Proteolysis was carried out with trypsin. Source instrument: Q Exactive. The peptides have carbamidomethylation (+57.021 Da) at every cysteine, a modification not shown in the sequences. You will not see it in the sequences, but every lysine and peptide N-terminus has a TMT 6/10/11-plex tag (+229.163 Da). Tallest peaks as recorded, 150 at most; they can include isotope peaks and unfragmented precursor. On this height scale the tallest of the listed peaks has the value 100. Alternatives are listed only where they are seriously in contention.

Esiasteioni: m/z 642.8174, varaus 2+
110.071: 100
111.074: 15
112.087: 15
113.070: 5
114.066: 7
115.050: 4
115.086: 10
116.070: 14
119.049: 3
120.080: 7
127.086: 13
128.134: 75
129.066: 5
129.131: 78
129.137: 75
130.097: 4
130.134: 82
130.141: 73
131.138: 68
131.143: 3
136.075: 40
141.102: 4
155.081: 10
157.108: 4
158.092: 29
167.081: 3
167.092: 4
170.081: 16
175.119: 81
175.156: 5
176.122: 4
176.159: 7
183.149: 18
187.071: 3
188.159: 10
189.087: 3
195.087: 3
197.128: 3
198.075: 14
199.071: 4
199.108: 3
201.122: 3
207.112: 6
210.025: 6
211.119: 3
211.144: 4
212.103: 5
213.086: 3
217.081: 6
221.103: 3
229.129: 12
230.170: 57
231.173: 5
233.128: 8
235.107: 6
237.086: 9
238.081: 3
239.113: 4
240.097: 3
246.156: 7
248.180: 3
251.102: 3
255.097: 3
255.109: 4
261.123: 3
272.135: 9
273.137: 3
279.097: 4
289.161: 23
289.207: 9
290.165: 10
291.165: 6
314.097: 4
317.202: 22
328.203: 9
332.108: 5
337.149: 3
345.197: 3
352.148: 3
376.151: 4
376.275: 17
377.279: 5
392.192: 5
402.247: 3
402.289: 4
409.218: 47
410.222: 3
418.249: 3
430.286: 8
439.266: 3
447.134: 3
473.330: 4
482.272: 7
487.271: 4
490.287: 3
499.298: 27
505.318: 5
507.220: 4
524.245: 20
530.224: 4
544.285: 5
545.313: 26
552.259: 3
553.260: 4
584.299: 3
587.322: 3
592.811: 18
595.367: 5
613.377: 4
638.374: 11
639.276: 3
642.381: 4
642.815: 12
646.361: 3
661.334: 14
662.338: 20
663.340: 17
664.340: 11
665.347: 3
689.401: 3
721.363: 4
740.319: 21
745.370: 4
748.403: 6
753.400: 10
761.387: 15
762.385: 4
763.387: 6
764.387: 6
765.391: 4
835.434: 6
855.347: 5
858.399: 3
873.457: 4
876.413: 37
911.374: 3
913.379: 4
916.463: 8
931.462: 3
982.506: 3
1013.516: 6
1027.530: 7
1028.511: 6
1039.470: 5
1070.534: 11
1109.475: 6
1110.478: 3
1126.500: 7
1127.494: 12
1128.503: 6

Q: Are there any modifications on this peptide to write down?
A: Negative.

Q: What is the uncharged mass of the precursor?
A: 1283.620 Da, where the mass equals 2 times (m/z − 1.00728).

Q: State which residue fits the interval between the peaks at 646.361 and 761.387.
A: Between the peaks lies a gap of 115.026, matching aspartate (D), for which the residue mass is 115.027.

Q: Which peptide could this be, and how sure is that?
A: SIDTDDYAR (confidence 0.99)

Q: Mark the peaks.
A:
immonium R-NH3 112.087
reporter 128.134
reporter 129.131
reporter 129.137
reporter 130.134
reporter 130.141
reporter 131.138
reporter 131.143
immonium Y 136.075
y(1)-H2O 157.108
y(1)-NH3 158.092
y(1) 175.119
y(1) isotope 176.122
y(2)-NH3 229.129
intact tag 230.170
intact tag isotope 231.173
y(2) 246.156
a(1) 289.207
DTD-H2O internal 314.097
b(1) 317.202
DTD internal 332.108
y(3)-NH3 392.192
a(2) 402.289
y(3) 409.218
y(3) isotope 410.222
b(2) 430.286
DTDD internal 447.134
y(4)-NH3 507.220
y(4) 524.245
b(3) 545.313
y(5) 639.276
prec 2+ 642.815
b(4) 646.361
y(6) 740.319
b(5) 761.387
b(5) isotope 762.385
y(7) 855.347
b(6)-H2O 858.399
b(6) 876.413
b(7) 1039.470

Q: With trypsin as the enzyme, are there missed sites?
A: There are none.

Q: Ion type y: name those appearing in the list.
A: y1, y2, y3, y4, y5, y6 and y7.

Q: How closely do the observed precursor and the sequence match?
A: With a calculated m/z of 642.8171, the error comes to +0.5 ppm.